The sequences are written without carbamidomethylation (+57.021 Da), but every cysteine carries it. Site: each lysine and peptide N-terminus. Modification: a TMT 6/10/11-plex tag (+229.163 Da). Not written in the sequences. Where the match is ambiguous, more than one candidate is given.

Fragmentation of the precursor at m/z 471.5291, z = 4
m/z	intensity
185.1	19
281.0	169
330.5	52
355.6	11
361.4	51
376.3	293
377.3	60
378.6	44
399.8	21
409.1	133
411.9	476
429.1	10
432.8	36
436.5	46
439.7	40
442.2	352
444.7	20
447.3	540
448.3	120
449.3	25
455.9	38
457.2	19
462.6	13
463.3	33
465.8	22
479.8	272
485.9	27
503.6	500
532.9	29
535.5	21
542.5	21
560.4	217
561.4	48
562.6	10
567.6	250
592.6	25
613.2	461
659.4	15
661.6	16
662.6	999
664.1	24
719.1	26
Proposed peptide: RPGAALDPGCVLAK
Estimated probability: 90%
Modified residues: only the fixed ones; Elemental formula: C77[13C]8H145N21[15N]2O22S; Monoisotopic mass: 1882.0864 Da; Error: +0.5 ppm; Share of listed intensity explained: 54%; Cleavages seen: 6 of 13; Organism: Homo sapiens; Observed mass: 1882.087 Da
Peak assignments: b11^2 (662.6); y2 (447.3); b10^2 (613.2); y1 (376.3); y3 (560.4); y3^2 (281.0); y2 isotope (448.3); y1 isotope (377.3); y3 isotope (561.4); b7^2 (455.9); b9^2 (532.9); b12^2 (719.1)

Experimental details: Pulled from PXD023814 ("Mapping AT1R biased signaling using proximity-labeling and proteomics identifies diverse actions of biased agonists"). In terms of species, the sample is from Homo sapiens. Conditions of this sample: material: cells (streptavidin-enriched proximity-labeled proteins); genotype: doxycycline-inducible AT1R-APEX overexpression; extract: biotin-streptavidin enrichment; method: TMT multiplexed labeling, Orbitrap. Digestion protease: trypsin. Dissociation method: CID. Fragment tolerance: 0.5 m/z.